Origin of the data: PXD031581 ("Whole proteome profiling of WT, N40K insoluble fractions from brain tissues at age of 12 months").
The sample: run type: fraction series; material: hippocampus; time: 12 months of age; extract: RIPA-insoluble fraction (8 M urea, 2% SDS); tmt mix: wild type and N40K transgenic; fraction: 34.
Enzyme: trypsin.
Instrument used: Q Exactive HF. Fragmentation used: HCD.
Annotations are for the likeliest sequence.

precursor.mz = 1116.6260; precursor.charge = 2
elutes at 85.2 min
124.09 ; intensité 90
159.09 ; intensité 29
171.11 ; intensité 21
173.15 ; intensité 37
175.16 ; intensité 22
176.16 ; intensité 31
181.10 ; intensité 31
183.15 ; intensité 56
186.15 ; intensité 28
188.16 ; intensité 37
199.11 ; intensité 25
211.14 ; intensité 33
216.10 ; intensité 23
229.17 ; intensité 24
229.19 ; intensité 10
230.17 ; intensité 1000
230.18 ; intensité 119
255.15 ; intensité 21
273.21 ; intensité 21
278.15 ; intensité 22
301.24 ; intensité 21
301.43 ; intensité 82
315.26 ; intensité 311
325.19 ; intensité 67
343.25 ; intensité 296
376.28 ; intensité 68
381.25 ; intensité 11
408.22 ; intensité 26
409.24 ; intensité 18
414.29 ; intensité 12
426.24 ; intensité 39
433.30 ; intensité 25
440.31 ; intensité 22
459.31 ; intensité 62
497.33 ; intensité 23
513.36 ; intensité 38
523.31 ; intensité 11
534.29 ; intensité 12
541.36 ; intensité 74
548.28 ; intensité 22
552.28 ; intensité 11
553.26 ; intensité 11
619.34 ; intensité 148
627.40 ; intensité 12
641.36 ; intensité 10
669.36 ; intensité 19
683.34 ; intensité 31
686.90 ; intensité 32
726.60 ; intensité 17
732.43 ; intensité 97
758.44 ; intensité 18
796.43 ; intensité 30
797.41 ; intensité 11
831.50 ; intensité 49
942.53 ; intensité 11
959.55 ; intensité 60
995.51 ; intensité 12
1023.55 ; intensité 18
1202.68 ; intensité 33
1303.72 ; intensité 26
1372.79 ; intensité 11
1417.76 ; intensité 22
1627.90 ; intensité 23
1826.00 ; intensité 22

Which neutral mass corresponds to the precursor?
2231.237 Da, found by subtracting 1.00728 from the m/z and multiplying the difference by 2.

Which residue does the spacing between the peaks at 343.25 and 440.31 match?
The observed gap, 97.06, agrees with the residue mass of proline (P), 97.05.

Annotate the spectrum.
230.17 = cleaved tag; 315.26 = a1; 343.25 = b1; 619.34 = y3-CH4SO; 732.43 = y4-CH4SO; 541.36 = b3; 376.28 = y1; 325.19 = PLN internal; 459.31 = y2-CH4SO; 959.55 = y6-CH4SO; 831.50 = y5-CH4SO; 426.24 = TPLN internal; 513.36 = a3; 1202.68 = y9-CH4SO; 683.34 = y3; 796.43 = y4; 1303.72 = y10-CH4SO; 1627.90 = y13-CH4SO; 440.31 = b2; 1826.00 = y15-CH4SO; 1417.76 = y11-CH4SO; 1023.55 = y6; 409.24 = PTPL internal; 523.31 = y2

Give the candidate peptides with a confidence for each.
(+229.16)-IPTPLNTSGVQVIC(+57.02)M(+15.99)K(+229.16) (confident)

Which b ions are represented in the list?
b1, b2 and b3.

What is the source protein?
AP-2 complex subunit mu (Ap2m1, P84091), residues 324 to 339.

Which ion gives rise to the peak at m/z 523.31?
You are looking at y2 at m/z 523.31, which corresponds to the last 2 residues (MK), charge 1+.

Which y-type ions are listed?
y1, y2, y3, y4 and y6.